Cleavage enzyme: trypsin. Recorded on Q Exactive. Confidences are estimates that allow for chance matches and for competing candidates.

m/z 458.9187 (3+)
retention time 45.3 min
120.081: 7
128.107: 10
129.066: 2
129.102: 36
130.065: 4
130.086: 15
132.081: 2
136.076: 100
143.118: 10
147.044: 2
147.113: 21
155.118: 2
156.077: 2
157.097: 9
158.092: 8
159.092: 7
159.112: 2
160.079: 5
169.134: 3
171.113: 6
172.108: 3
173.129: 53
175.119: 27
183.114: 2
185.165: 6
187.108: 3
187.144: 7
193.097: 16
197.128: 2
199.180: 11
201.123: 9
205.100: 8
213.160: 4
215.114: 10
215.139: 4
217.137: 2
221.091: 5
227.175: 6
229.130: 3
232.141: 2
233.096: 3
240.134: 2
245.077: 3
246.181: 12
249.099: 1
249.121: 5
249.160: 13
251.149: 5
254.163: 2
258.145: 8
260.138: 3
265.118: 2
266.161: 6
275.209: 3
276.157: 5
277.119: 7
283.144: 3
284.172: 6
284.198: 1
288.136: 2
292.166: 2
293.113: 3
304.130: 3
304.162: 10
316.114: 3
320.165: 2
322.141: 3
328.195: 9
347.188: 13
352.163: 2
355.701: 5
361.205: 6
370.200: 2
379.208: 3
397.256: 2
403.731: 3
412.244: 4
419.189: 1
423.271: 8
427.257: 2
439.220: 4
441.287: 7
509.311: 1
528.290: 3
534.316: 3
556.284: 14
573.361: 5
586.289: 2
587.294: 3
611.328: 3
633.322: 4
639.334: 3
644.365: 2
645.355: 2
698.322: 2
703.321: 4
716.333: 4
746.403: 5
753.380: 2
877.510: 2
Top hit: RPTSNM(+15.99)VIVDVK
Conf.: fairly confident
Runners-up: none
Modified residues: oxidation on M6 | Formula: C58H103N17O19S | Matched intensity: 17% | Bonds covered: 7 of 11 | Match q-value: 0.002 | Neutral mass: 1373.734 Da
Fragment matches: y1-H2O (129.102), y1-NH3 (130.086), y1 (147.113), y2 (246.181), b2 (254.163), b6 2+ (352.163), y3 (361.205), a5 (528.290), b5 (556.284), y5 (573.361), b6 (703.321)